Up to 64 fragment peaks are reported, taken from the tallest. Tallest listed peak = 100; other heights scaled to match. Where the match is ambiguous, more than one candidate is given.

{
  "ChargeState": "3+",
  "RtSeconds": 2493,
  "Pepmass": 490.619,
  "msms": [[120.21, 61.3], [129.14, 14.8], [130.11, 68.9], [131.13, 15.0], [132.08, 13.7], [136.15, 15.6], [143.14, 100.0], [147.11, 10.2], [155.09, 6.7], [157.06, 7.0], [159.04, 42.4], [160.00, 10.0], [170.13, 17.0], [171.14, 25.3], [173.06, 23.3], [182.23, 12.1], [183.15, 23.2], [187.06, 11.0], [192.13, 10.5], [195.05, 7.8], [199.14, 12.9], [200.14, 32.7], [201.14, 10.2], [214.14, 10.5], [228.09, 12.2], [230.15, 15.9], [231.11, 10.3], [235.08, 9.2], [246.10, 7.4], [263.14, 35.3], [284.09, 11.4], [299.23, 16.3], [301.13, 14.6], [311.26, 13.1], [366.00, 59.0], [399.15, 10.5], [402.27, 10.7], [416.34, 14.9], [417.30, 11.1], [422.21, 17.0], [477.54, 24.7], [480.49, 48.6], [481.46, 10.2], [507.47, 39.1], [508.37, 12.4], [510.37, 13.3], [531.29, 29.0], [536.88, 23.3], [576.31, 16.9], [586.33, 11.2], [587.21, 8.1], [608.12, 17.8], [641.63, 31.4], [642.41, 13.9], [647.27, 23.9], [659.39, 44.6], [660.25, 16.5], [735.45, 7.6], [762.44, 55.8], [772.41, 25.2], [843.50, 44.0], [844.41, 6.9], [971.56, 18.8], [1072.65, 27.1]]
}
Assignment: GIQVTQAIQEVKR, confident
Modifications: none | Elemental formula: C63H112N20O20 | Monoisotopic mass: 1468.8362 Da | Share of listed intensity explained: 30% | Bond coverage: 9 of 12 | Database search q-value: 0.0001 | Species: Mycolicibacterium smegmatis
Peak labels:
* 402.27 = y3
* 531.29 = y4
* 659.39 = y5
* 772.41 = y6
* 843.50 = y7
* 422.21 = y7(2+)
* 971.56 = y8
* 1072.65 = y9
* 536.88 = y9(2+)
* 586.33 = y10(2+)
* 171.14 = b2
* 299.23 = b3
* 157.06 = y1-H2O
* 143.14 = a2
* 660.25 = y5 13C
* 844.41 = y7 13C

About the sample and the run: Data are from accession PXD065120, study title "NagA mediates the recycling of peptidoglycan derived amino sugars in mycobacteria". Species of origin: Mycolicibacterium smegmatis. Conditions of this sample: material: whole cells; medium: Middlebrook 7H9; time: mid-exponential phase (OD600 0.8); genotype: nagA deletion mutant. Proteolysis: trypsin. The mass spectrometer used for acquisition was Orbitrap Fusion. Fragment masses are of low resolution, good to about 0.5 m/z.